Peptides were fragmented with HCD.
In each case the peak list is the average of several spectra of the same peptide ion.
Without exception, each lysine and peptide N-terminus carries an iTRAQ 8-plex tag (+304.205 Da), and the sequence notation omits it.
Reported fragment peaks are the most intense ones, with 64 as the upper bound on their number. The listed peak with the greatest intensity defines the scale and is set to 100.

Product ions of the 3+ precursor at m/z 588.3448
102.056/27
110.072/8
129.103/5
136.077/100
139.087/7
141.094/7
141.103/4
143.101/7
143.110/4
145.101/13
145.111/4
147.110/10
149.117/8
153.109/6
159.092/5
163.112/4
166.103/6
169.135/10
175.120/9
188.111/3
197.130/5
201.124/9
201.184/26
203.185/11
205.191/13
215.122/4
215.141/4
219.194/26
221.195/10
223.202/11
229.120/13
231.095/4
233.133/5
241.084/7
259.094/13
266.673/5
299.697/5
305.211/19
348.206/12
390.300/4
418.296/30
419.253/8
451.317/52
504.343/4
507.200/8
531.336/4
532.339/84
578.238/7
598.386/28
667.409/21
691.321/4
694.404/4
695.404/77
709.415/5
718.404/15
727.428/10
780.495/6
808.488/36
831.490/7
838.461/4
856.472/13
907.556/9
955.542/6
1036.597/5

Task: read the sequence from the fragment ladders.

Precursor: m/z 588.3448; charge: 3+; neutral mass: 1762.013 Da.

Starting from water plus a proton (19.018), the y series reads from the C-terminus:
y1 451.317: +432.299 = K(+304.21)
y2 598.386: +147.069 = F
y3 727.428: +129.042 = E
y4 856.472: +129.044 = E
y5 955.542: +99.070 = V
Intact peptide (MH+) less the final y ion: 807.48 = an unresolved gap

Take a proton (1.007) as the start and read the b series from the N-terminus:
b1 418.296: +417.289 = L/I with the terminal +304.21
b2 532.339: +114.043 = N
b3 695.404: +163.065 = Y
b4 808.488: +113.084 = L/I
b5 907.556: +99.068 = V
b6 1036.597: +129.041 = E
Beyond the last b ion, up to the whole peptide (MH+, less water): 708.41 = an unresolved gap

Spectrum assigned to INYLVEEFK (calc. 1762.013 Da). Telling L from I takes more than these masses.

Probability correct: 0.99
Marked peaks: 102.056: imm(E) | 136.077: imm(Y) | 201.124: int(VE-CO) | 229.120: int(VE) | 231.095: int(EE-CO) | 241.084: int(EE-H2O) | 259.094: int(EE) | 299.697: y2²⁺ | 305.211: intact tag | 390.300: a1 | 418.296: b1 | 451.317: y1 | 504.343: a2 | 532.339: b2 | 598.386: y2 | 667.409: a3 | 695.404: b3 | 709.415: y3-H2O | 727.428: y3 | 780.495: a4 | 808.488: b4 | 838.461: y4-H2O | 856.472: y4 | 907.556: b5 | 955.542: y5 | 1036.597: b6